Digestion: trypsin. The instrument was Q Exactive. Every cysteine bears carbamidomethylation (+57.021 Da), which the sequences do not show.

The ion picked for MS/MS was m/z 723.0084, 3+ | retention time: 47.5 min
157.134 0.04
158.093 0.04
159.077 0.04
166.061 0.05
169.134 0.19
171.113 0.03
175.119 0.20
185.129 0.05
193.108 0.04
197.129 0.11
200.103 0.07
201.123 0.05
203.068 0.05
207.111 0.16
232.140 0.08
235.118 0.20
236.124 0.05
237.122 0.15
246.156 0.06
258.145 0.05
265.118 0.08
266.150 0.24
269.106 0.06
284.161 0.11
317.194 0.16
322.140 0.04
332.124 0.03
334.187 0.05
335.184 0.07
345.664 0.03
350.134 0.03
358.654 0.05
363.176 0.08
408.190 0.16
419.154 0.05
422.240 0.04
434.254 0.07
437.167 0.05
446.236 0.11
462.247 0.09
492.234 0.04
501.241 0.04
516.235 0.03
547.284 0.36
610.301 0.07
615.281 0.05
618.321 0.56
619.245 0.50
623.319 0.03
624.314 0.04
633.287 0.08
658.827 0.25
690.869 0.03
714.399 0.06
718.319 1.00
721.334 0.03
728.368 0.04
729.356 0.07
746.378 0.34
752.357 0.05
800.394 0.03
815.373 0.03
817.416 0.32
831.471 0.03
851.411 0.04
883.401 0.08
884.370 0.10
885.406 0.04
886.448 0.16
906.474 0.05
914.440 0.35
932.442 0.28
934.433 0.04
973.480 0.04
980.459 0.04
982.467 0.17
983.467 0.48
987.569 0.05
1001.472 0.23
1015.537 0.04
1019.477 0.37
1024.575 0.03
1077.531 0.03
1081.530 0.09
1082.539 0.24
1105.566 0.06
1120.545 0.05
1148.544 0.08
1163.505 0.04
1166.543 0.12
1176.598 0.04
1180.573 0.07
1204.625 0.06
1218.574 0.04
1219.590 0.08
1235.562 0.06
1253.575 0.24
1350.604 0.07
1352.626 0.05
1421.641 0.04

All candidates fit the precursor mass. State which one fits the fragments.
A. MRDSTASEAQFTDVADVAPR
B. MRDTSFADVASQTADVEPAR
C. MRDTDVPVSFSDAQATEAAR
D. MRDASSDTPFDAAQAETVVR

C, which is MRDTDVPVSFSDAQATEAAR.

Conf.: 0.99
Identified fragments: [(718.319, "b6"), (618.321, "y6"), (619.245, "b5"), (983.467, "b9-H2O"), (1019.477, "y10"), (547.284, "y5"), (914.440, "b8"), (746.378, "y7"), (817.416, "y8"), (932.442, "y9"), (1253.575, "y12"), (266.150, "int(PVS-H2O)"), (1001.472, "b9"), (175.119, "y1"), (169.134, "int(VP-CO)"), (408.190, "b7++"), (886.448, "a8"), (317.194, "y3"), (1166.543, "y11"), (284.161, "int(PVS)"), (197.129, "int(VP)"), (446.236, "y4"), (633.287, "int(PVSFSD)"), (1148.544, "b10"), (1350.604, "b12"), (200.103, "int(AQ)"), (729.356, "y7-NH3"), (246.156, "y2"), (203.068, "int(SD)"), (437.167, "int(SFSD)"), (1120.545, "a10"), (973.480, "a9"), (492.234, "b9-H2O++"), (728.368, "y7-H2O"), (501.241, "b9++"), (322.140, "int(SFS)"), (1421.641, "b13"), (158.093, "y1-NH3"), (332.124, "int(FSD-H2O)"), (350.134, "int(FSD)"), (800.394, "y8-NH3"), (815.373, "b7")]
Probably mixed in: GAPHVVMEYVEGR/2 at m/z 722.36, with y2 232.140, b4 363.176, b5 462.247, y5 623.319, y6 752.357, y7 883.401, y8 982.467, y9 1081.530